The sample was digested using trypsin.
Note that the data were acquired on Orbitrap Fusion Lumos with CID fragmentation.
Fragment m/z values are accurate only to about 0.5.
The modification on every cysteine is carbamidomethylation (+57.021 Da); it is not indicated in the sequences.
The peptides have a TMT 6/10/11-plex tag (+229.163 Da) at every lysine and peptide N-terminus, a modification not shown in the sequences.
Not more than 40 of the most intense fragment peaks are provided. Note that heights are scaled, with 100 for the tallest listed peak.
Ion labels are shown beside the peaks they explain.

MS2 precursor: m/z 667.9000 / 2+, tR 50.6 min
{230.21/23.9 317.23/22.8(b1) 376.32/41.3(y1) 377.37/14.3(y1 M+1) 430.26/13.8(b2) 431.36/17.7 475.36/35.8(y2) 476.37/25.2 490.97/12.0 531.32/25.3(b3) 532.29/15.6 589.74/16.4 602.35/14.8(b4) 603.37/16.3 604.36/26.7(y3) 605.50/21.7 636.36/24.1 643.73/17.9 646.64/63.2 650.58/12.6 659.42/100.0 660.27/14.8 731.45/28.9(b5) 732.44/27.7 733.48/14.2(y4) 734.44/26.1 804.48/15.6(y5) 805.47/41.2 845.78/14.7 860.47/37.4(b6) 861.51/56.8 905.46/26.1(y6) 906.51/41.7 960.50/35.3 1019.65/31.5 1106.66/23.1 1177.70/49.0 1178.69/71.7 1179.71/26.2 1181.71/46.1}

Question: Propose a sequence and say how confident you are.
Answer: SLTAEEVK, 99%

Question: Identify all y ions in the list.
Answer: y1, y2, y3, y4, y5 and y6.

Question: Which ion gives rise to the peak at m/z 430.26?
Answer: Assignment for m/z 430.26: b2, i.e. the first 2 residues (SL), charge 1+.